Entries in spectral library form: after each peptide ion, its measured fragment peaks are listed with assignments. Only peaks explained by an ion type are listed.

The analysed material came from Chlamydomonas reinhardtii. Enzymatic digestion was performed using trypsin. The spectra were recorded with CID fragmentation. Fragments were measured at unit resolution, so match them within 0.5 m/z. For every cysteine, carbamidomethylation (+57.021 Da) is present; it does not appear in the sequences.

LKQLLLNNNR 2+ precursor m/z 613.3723
985.5 = 23 "y8 isotope"
984.5 = 41 "y8"
857.5 = 9 "y7 isotope"
856.5 = 23 "y7"
806.4 = 10 "b7-NH3"
744.4 = 16 "y6 isotope"
743.4 = 33 "y6"
710.5 = 11 "b6 isotope"
709.5 = 36 "b6"
631.3 = 6 "y5 isotope"
630.3 = 32 "y5"
604.0 = 100 "precursor-H2O++"
568.4 = 10 "a5"
556.9 = 18 "y9++"
518.3 = 8 "y4 isotope"
517.3 = 22 "y4"
483.3 = 12 "b4"
370.2 = 13 "b3"
242.3 = 7 "b2"
Reliability: almost certain

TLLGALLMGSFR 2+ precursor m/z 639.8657
1065.6 = 23 "y10 isotope"
1064.6 = 35 "y10"
958.5 = 5 "b10 isotope"
957.5 = 8 "b10"
952.5 = 22 "y9 isotope"
951.5 = 52 "y9"
939.6 = 4 "b10-H2O"
895.5 = 5 "y8 isotope"
894.5 = 12 "y8"
871.5 = 8 "b9 isotope"
870.6 = 17 "b9"
853.5 = 3 "b9-H2O isotope"
852.5 = 7 "b9-H2O"
824.4 = 17 "y7 isotope"
823.5 = 46 "y7"
814.5 = 19 "b8 isotope"
813.6 = 45 "b8"
796.5 = 7 "b8-H2O isotope"
795.5 = 21 "b8-H2O"
711.4 = 20 "y6 isotope"
710.5 = 71 "y6"
692.4 = 3 "y6-H2O"
683.6 = 12 "b7 isotope"
682.5 = 35 "b7"
665.5 = 7 "b7-H2O isotope"
664.5 = 24 "b7-H2O"
630.8 = 9 "precursor-H2O++"
598.4 = 18 "y5 isotope"
597.4 = 87 "y5"
570.5 = 8 "b6 isotope"
569.5 = 28 "b6"
552.6 = 6 "b6-H2O isotope"
551.5 = 27 "b6-H2O"
533.1 = 63 "y10++"
467.5 = 16 "y4 isotope"
466.5 = 100 "y4"
457.6 = 2 "b5 isotope"
456.5 = 16 "b5"
439.5 = 2 "b5-H2O isotope"
438.5 = 17 "b5-H2O"
410.5 = 5 "y3 isotope"
409.5 = 28 "y3"
385.5 = 3 "b4"
328.5 = 7 "b3"
322.4 = 11 "y2"
215.3 = 8 "b2"
187.3 = 5 "a2"
Reliability: almost certain

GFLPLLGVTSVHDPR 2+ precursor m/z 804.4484
1337.8 = 75 "b13 isotope"
1336.8 = 100 "b13"
1291.8 = 10 "y12 isotope"
1290.8 = 13 "y12"
1222.7 = 5 "b12 isotope"
1221.7 = 7 "b12"
1084.8 = 4 "b11"
1081.7 = 7 "y10 isotope"
1080.6 = 8 "y10"
1066.7 = 5 "b11-H2O"
968.5 = 31 "y9 isotope"
967.4 = 58 "y9"
911.6 = 4 "y8 isotope"
910.5 = 7 "y8"
898.6 = 6 "b9"
811.5 = 5 "y7"
795.6 = 10 "precursor-H2O++"
780.6 = 4 "b8-H2O isotope"
779.6 = 7 "b8-H2O"
710.4 = 8 "y6"
698.6 = 9 "b7"
646.0 = 43 "y12++"
641.5 = 13 "b6"
613.4 = 5 "a6"
528.4 = 6 "b5"
524.3 = 5 "y4"
272.2 = 48 "y2"
Reliability: almost certain

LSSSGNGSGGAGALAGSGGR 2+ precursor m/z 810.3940
1332.6 = 21 "y17"
1188.5 = 29 "y15"
1170.6 = 31 "b15-NH3 or y15-H2O"
1100.5 = 19 "b14-NH3 isotope"
1099.5 = 55 "b14-NH3"
1074.5 = 100 "y14"
1017.5 = 58 "y13"
1004.4 = 41 "b13 isotope"
1003.5 = 54 "b13"
930.5 = 83 "y12"
873.4 = 62 "y11"
746.4 = 30 "y9 isotope"
745.4 = 100 "y9"
710.8 = 86 "y18++"
688.4 = 24 "y8"
618.2 = 31 "y7 isotope"
617.3 = 82 "y7"
504.2 = 77 "y6"
433.2 = 72 "y5"
289.2 = 38 "y3"
Reliability: almost certain

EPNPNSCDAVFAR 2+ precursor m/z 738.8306
1213.5 = 13 "b11-H2O"
1137.5 = 14 "y10 isotope"
1136.5 = 23 "y10"
1066.4 = 44 "b10-H2O"
968.4 = 16 "b9-H2O isotope"
967.4 = 36 "b9-H2O"
926.4 = 18 "y8 isotope"
925.4 = 25 "y8"
914.5 = 8 "b8"
896.4 = 13 "b8-H2O"
839.4 = 14 "y7 isotope"
838.4 = 26 "y7"
730.0 = 76 "precursor-H2O++"
679.4 = 14 "y6 isotope"
678.4 = 24 "y6"
639.1 = 9 "b6"
625.7 = 33 "y11++"
621.2 = 23 "b6-H2O"
569.0 = 97 "y10++"
563.4 = 17 "y5"
534.2 = 13 "b5-H2O"
492.3 = 23 "y4"
394.2 = 19 "y3 isotope"
393.2 = 100 "y3"
375.1 = 8 "y3-H2O"
323.1 = 16 "b3-H2O"
246.1 = 12 "y2"
Reliability: almost certain

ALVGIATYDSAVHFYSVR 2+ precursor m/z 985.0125
1609.8 = 13 "b15 isotope"
1608.8 = 19 "b15"
1516.8 = 47 "y13 isotope"
1515.8 = 100 "y13"
1444.7 = 85 "y12"
1344.7 = 35 "y11 isotope"
1343.7 = 64 "y11"
1299.7 = 19 "b13 isotope"
1298.7 = 43 "b13"
1181.6 = 30 "y10 isotope"
1180.7 = 79 "y10"
1161.7 = 18 "b12"
1066.5 = 26 "y9 isotope"
1065.6 = 71 "y9"
975.9 = 20 "precursor-H2O++"
949.6 = 17 "y17++"
908.6 = 19 "y7 isotope"
907.5 = 41 "y7"
843.7 = 64 "y15++"
809.5 = 39 "y6 isotope"
808.5 = 100 "y6"
789.4 = 12 "b8"
771.6 = 19 "b8-H2O"
758.5 = 32 "y13++"
671.4 = 39 "y5"
524.3 = 24 "y4"
Reliability: almost certain